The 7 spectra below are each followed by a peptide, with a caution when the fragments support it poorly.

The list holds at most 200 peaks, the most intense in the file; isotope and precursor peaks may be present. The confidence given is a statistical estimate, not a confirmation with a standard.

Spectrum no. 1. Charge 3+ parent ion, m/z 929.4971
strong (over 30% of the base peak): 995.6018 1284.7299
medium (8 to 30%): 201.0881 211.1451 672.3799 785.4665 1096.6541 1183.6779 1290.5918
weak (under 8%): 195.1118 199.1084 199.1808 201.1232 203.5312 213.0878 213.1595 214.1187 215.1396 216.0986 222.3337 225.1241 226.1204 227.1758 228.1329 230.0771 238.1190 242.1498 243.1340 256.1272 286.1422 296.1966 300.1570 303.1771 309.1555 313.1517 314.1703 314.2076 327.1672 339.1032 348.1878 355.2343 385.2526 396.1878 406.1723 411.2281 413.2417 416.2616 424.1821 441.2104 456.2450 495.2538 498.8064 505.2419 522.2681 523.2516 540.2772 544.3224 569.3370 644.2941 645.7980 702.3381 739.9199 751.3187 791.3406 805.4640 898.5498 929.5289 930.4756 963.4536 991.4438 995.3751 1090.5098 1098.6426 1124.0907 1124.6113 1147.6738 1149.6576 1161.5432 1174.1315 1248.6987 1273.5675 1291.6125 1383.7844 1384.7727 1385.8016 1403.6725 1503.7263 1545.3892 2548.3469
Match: AGPTNVNDSLVAELVTSTPLLQQLQR with a sodium ion in place of a proton (+21.982 Da) (unlocalised)
Est. probability: 90%
Also possible: none found
Protein: CUE domain-containing protein (SMACR_05896, A0A8S8ZTY3) | Species: Sordaria macrospora
What each peak is: 303.1771 = y(2) | 416.2616 = y(3) | 544.3224 = y(4) | 672.3799 = y(5) | 785.4665 = y(6) | 898.5498 = y(7) | 995.6018 = y(8) | 1096.6541 = y(9) | 1183.6779 = y(10) | 1284.7299 = y(11) | 1383.7844 = y(12) | 1124.0907 = y(20)++ | 226.1204 = b(3) | 327.1672 = b(4) | 441.2104 = b(5) | 540.2772 = b(6) | 791.3406 = b(8) | 991.4438 = b(10) | 1090.5098 = b(11) | 1161.5432 = b(12) | 1290.5918 = b(13) | 1403.6725 = b(14) | 309.1555 = b(4)-H2O | 424.1821 = b(5)-NH3 | 522.2681 = b(6)-H2O | 523.2516 = b(6)-NH3 | 1273.5675 = b(13)-NH3 | 963.4536 = a(10) | 199.1084 = internal-PT | 199.1808 = internal-LL-CO | 201.0881 = internal-AE | 201.1232 = internal-SL | 211.1451 = internal-PL | 213.1595 = internal-LV | 214.1187 = internal-NV | 215.1396 = internal-EL-CO | 216.0986 = internal-TN | 225.1241 = internal-EL-H2O | 227.1758 = internal-LL | 238.1190 = internal-GPT-H2O | 242.1498 = internal-LQ | 243.1340 = internal-EL | 256.1272 = internal-GPT | 286.1422 = internal-STP | 296.1966 = internal-LVT-H2O | 300.1570 = internal-VAE | 313.1517 = internal-PTN | 314.1703 = internal-AEL | 314.2076 = internal-LVT | 355.2343 = internal-LLQ | 413.2417 = internal-LVAE

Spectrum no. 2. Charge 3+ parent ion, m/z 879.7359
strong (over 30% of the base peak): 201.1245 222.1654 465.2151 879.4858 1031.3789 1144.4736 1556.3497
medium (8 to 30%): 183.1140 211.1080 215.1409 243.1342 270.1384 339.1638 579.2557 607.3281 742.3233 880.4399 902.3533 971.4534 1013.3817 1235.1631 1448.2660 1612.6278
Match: EVQLHPESSLGDTVLEC[Carbamidomethyl]YNC[Carbamidomethyl]GTK isolated at M+1
Est. probability: 90%
Also possible: none found
Chemical formula: C110H174N30O41S2 | Theoretical neutral mass: 2635.1894 Da | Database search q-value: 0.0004 | Protein: Upf1 domain-containing protein (SMACR_07821, A0A8S8ZTA6) | Species: Sordaria macrospora
What each peak is: 465.2151 = y(4) | 579.2557 = y(5) | 742.3233 = y(6) | 902.3533 = y(7) | 1031.3789 = y(8) | 1144.4736 = y(9) | 607.3281 = b(5) | 1013.3817 = y(8)-H2O | 211.1080 = b(2)-H2O | 339.1638 = b(3)-H2O | 201.1245 = a(2) | 215.1409 = internal-LE-CO | 243.1342 = internal-LE

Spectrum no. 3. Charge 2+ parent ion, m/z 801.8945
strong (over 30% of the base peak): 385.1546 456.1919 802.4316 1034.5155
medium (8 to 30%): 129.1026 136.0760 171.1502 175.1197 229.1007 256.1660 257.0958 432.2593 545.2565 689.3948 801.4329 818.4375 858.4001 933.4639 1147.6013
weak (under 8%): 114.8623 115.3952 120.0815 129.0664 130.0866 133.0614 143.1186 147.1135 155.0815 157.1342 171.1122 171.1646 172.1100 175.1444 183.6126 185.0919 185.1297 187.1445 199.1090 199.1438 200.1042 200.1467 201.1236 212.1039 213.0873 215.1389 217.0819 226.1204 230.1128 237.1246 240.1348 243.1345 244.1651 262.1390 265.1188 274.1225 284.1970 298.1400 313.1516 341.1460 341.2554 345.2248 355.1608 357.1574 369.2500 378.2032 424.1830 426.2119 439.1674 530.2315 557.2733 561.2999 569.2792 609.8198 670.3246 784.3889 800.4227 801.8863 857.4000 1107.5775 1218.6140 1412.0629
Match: C[Pyro-carbamidomethyl]IQALTDEKESGLR
Est. probability: 75%
Also possible: none found
What each peak is: 175.1197 = y(1) | 345.2248 = y(3) | 432.2593 = y(4) | 561.2999 = y(5) | 689.3948 = y(6) | 818.4375 = y(7) | 933.4639 = y(8) | 1034.5155 = y(9) | 1147.6013 = y(10) | 609.8198 = y(11)++ | 257.0958 = b(2) | 385.1546 = b(3) | 456.1919 = b(4) | 569.2792 = b(5) | 670.3246 = b(6) | 439.1674 = b(4)-NH3 | 229.1007 = a(2) | 357.1574 = a(3) | 143.1186 = internal-GL-CO | 157.1342 = internal-AL-CO | 171.1122 = internal-GL | 172.1100 = internal-QA-CO | 185.1297 = internal-AL | 187.1445 = internal-LT-CO | 200.1042 = internal-QA | 215.1389 = internal-LT | 217.0819 = internal-TD

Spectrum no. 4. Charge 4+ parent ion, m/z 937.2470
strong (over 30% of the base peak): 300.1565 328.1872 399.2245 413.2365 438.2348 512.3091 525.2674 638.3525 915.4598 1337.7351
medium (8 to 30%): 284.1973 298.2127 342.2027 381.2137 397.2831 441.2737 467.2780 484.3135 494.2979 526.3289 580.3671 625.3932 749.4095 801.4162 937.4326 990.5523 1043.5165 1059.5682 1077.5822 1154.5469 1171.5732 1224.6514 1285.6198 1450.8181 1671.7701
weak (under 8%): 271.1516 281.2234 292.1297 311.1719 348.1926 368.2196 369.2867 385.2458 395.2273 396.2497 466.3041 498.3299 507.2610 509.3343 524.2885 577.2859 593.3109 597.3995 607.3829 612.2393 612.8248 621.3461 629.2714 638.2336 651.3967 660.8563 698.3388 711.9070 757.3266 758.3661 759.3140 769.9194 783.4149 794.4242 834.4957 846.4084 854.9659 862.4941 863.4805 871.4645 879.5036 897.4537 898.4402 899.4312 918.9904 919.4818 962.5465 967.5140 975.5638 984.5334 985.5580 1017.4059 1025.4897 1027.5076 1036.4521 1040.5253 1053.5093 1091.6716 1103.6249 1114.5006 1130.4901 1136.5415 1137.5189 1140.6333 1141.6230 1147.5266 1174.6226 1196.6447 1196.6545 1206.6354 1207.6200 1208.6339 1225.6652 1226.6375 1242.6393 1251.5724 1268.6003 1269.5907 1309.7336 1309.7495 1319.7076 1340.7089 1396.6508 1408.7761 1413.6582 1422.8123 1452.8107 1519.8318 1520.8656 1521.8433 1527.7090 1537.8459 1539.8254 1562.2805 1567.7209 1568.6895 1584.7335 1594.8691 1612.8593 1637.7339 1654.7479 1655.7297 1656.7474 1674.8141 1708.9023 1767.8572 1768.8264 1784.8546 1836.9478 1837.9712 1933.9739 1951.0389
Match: unidentified

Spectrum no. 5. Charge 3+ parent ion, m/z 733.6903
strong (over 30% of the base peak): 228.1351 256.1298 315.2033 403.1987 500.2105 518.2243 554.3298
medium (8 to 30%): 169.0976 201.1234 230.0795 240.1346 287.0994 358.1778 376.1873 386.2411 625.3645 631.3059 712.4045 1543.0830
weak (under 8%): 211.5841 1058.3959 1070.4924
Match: [Formyl]-NLFDLLGNDVEDNSAPAAPAK
Est. probability: 85%
Also possible: none found
Chemical formula: C95H147N25O35 | Theoretical neutral mass: 2198.0491 Da | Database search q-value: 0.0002 | Protein: Hyaluronan/mRNA-binding protein domain-containing protein (SMACR_05296, A0A8S8ZNC7) | Species: Sordaria macrospora
What each peak is: 315.2033 = y(3) | 386.2411 = y(4) | 554.3298 = y(6) | 625.3645 = y(7) | 712.4045 = y(8) | 256.1298 = b(2) | 403.1987 = b(3) | 518.2243 = b(4) | 631.3059 = b(5) | 201.1234 = y(2)-NH3 | 500.2105 = b(4)-H2O | 228.1351 = a(2) | 169.0976 = internal-AP | 230.0795 = internal-ND | 240.1346 = internal-APA | 287.0994 = internal-GND | 376.1873 = internal-LFD

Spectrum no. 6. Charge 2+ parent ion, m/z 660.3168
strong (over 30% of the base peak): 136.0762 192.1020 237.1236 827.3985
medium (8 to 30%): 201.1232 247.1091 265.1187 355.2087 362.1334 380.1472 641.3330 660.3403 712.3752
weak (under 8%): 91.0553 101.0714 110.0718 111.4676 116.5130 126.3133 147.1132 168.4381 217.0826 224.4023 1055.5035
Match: YTDIDAASQHAK
Est. probability: 99%
Also possible: none found
Chemical formula: C56H86N16O21 | Theoretical neutral mass: 1318.6153 Da | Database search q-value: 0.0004 | Protein: Uncharacterized protein (SMACR_01282, A0A8S8ZXI4) | Species: Sordaria macrospora | Cleavage: one end was not made by the enzyme
What each peak is: 147.1132 = y(1) | 355.2087 = y(3) | 641.3330 = y(6) | 712.3752 = y(7) | 827.3985 = y(8) | 1055.5035 = y(10) | 265.1187 = b(2) | 380.1472 = b(3) | 201.1232 = y(2)-NH3 | 247.1091 = b(2)-H2O | 362.1334 = b(3)-H2O | 237.1236 = a(2) | 217.0826 = internal-TD | 101.0714 = immonium Q | 110.0718 = immonium H | 136.0762 = immonium Y

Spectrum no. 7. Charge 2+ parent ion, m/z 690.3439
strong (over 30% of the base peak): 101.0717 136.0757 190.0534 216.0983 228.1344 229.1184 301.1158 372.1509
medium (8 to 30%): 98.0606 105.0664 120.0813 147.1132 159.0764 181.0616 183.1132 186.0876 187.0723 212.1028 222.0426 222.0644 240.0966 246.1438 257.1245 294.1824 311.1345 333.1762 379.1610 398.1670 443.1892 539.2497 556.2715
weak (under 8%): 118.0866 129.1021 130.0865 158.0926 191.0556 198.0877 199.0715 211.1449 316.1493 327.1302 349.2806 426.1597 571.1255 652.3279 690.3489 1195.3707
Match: DANAALLSQYSQV
Est. probability: 99%
Also possible: none found
Chemical formula: C59H94N16O22 | Theoretical neutral mass: 1378.6729 Da | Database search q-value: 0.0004 | Protein: Uncharacterized protein (SMACR_05559, A0A8S8ZTV1) | Species: Sordaria macrospora | Cleavage: one end was not made by the enzyme
What each peak is: 118.0866 = y(1) | 246.1438 = y(2) | 333.1762 = y(3) | 187.0723 = b(2) | 301.1158 = b(3) | 372.1509 = b(4) | 443.1892 = b(5) | 556.2715 = b(6) | 228.1344 = y(2)-H2O | 229.1184 = y(2)-NH3 | 316.1493 = y(3)-NH3 | 426.1597 = b(5)-NH3 | 539.2497 = b(6)-NH3 | 652.3279 = b(7)-NH3 | 159.0764 = a(2) | 690.3489 = prec++ | 257.1245 = internal-ANA | 379.1610 = internal-SQY | 101.0717 = immonium Q | 136.0757 = immonium Y

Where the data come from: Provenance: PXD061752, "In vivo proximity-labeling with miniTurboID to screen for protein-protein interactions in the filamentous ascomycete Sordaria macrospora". The sample originates from Sordaria macrospora. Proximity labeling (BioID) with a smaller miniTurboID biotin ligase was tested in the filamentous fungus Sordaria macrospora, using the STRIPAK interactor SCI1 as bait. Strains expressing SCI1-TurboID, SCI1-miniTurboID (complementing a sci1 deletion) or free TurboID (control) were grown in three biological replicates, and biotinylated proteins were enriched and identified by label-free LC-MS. Mycelium grown 3 days in BMM, biotin pulse; lysis, Strep-Tactin affinity capture of biotinylated proteins, SDS-PAGE, in-gel trypsin digestion, C18 StageTips; nanoLC C18 on Q Exactive HF, data-dependent top10 HCD; MaxQuant LFQ. Enzyme used for proteolysis: trypsin. Run on Q Exactive HF. The software merged each recognised isotope cluster into one peak at charge 1.